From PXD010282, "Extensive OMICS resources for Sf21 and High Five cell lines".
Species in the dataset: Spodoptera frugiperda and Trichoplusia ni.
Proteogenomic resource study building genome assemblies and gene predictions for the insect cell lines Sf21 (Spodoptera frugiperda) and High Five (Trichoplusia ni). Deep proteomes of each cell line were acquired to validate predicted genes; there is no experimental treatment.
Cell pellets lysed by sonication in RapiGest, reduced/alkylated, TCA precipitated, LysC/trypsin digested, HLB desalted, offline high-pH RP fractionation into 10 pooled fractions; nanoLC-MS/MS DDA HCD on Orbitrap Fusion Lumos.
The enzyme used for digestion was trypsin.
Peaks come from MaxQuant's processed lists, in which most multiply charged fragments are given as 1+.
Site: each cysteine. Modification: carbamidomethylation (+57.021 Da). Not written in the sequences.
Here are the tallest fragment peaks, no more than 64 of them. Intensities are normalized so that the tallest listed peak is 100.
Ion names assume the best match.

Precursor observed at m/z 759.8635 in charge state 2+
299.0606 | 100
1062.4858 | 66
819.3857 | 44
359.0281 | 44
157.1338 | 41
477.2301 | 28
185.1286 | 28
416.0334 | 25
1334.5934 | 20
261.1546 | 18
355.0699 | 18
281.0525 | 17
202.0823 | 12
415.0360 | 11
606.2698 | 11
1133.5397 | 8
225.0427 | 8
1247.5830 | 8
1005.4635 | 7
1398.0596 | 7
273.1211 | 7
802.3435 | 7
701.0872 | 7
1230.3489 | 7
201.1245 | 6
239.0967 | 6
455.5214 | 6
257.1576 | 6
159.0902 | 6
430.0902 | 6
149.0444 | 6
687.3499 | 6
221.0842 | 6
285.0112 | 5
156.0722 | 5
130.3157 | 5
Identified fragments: 261.1546 [y2 +NK]; 477.2301 [y4 +SE]; 606.2698 [y5 +E]; 819.3857 [y7 +NV]; 1005.4635 [y8 +W]; 1062.4858 [y9 +G]; 1247.5830 [y11 +NA]; 1334.5934 [y12 +S]; 185.1286 [b2 +AL]; 157.1338 [a2]; 201.1245 [internal LS]; 202.0823 [internal SN]; 273.1211 [internal SNA]; 159.0902 [immonium W]
Best hit: ALSNAGWNVESENK (confidence 99%)
Error: +0.9 ppm | Matched intensity: 49% | Bonds covered: 8 of 13 | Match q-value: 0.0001 | Stretches of unproven order: A1-L2, N4-A5, N8-V9, S11-E12, N13-K14